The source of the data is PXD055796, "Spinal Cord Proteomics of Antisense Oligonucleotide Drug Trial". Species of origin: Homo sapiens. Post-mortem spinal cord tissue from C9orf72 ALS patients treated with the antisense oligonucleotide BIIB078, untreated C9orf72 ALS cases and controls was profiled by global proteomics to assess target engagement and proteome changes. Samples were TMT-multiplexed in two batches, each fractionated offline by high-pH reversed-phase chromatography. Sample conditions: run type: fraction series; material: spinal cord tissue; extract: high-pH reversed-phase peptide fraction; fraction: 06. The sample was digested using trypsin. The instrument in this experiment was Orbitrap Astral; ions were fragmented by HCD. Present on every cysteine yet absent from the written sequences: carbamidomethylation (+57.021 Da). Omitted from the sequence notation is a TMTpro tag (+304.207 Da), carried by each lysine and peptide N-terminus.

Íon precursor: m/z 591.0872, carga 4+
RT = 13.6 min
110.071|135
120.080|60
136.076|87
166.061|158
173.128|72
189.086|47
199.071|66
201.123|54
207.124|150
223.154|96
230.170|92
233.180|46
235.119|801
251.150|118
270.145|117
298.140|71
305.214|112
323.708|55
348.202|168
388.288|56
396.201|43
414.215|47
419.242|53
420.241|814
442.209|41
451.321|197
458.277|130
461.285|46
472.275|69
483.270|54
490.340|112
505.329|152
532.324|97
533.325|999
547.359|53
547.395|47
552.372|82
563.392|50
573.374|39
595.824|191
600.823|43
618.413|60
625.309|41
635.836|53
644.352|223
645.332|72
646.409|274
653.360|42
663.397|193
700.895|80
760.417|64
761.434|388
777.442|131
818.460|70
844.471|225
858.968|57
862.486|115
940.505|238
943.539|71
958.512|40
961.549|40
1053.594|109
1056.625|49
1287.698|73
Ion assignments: nothing assigned
Proposed sequence: no peptide assigned